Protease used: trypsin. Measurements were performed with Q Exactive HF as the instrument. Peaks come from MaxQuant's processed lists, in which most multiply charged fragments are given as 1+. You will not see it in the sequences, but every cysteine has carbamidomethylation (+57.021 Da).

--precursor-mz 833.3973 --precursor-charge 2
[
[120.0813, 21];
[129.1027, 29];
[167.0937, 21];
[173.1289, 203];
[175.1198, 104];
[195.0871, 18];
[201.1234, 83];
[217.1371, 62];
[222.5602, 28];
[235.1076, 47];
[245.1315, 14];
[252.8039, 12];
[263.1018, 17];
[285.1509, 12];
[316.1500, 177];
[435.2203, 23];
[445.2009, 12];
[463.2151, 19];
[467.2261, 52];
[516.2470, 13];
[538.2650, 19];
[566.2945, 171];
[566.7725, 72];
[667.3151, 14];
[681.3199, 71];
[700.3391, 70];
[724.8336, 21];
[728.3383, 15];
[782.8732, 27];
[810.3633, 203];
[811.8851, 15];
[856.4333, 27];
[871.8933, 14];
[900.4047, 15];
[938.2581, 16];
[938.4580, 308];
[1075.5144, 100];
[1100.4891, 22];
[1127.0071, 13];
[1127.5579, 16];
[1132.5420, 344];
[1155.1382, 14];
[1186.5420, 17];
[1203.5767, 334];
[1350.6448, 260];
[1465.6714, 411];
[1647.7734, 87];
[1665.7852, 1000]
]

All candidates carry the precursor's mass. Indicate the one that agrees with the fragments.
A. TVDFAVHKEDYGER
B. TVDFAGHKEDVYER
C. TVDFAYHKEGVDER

Option B, TVDFAGHKEDVYER. A count of matched b and y ions gives 10 for A, 19 for B and 10 for C.

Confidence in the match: near certain, 99%
Peak labels: imm. F at 120.08 | internal GH-CO at 167.09 | a2 at 173.13 | y1 at 175.12 | internal GH at 195.09 | b2 at 201.12 | internal DF-CO at 235.11 | internal DF at 263.10 | b3 at 316.15 | b4 at 463.22 | y3 at 467.23 | b5-H2O at 516.25 | y8^2 at 538.27 | y4 at 566.29 | y9^2 at 566.77 | y11-NH3^2 at 667.32 | y5 at 681.32 | a7 at 700.34 | y12-NH3^2 at 724.83 | b7 at 728.34 | y13^2 at 782.87 | y6 at 810.36 | b8 at 856.43 | y7 at 938.46 | y8 at 1075.51 | y9 at 1132.54 | y10-NH3 at 1186.54 | y10 at 1203.58 | y11 at 1350.64 | y12 at 1465.67 | p at 1665.79